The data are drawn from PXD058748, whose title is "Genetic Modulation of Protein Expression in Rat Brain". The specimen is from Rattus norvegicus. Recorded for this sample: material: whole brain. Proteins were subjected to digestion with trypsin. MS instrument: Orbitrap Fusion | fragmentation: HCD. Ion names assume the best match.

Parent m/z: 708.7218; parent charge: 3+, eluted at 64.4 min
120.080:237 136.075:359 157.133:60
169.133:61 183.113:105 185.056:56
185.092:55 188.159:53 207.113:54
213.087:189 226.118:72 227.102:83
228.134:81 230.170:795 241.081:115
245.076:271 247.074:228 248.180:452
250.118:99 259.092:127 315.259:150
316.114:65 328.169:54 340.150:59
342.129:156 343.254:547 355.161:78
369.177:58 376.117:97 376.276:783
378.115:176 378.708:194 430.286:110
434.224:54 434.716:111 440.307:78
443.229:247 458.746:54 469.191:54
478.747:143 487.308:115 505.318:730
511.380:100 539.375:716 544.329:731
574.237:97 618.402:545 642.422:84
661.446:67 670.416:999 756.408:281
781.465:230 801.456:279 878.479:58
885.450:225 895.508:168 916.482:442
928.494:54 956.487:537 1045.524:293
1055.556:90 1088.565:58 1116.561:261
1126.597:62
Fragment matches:
- imm(Y), 136.075
- internal LN, 228.134
- tag ion, 230.170
- internal DE, 245.076
- internal MD, 247.074
- a1+, 315.259
- internal DEA, 316.114
- internal PVM, 328.169
- b1+, 343.254
- internal MDE, 376.117
- y1+, 376.276
- internal MMD, 378.115
- b2+, 440.307
- y2-H2O+, 487.308
- y2+, 505.318
- a3+, 511.380
- b3+, 539.375
- internal PVMMD, 574.237
- y3+, 618.402
- a4+, 642.422
- b4+, 670.416
- y4+, 781.465
- b5+, 801.456
- y5-NH3+, 878.479
- y5+, 895.508
- b6+, 916.482
- b7+, 1045.524
- a8+, 1088.565
- b8+, 1116.561
Ranked matches:
1) [+229.1629]-LPVMMDEALNYLEK[+229.1629] [0.99]
Mods: a TMT 6/10/11-plex tag on the N-terminus and a TMT 6/10/11-plex tag on K14 | Formula: C90[13C]8H160N18[15N]2O27S2 | Calculated monoisotopic mass: 2123.1412 Da | Error: +1.1 ppm | Matched intensity: 63% | Bonds covered: 13 of 13 | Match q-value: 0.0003 | From protein: Dolichyl-phosphate beta-glucosyltransferase (Alg5, A6JVD5) | Organism: Rattus norvegicus | Precursor neutral mass: 2123.144 Da | Order not shown by the fragments: none